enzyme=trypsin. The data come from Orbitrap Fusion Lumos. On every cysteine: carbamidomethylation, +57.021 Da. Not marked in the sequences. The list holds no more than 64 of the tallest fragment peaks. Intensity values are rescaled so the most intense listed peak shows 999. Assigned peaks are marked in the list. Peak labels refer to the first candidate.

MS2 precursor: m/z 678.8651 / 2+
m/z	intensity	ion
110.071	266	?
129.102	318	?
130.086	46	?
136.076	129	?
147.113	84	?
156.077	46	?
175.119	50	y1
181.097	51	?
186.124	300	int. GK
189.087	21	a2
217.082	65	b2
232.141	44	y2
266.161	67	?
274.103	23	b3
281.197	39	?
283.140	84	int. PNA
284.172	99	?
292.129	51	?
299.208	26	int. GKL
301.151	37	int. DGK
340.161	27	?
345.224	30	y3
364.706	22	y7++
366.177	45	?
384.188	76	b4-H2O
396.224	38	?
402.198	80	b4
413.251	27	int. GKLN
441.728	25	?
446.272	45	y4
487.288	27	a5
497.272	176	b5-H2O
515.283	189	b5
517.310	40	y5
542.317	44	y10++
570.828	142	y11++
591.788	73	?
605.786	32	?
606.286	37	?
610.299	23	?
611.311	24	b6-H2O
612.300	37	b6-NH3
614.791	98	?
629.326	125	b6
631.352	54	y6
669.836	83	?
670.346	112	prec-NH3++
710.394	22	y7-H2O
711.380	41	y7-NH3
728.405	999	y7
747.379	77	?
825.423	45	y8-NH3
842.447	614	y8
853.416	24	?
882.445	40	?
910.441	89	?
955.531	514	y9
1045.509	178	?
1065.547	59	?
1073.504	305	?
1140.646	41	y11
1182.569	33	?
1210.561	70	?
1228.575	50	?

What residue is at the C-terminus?
Arginine, symbol R.

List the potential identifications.
TDGKLNPNATLGR
Match probability: 99%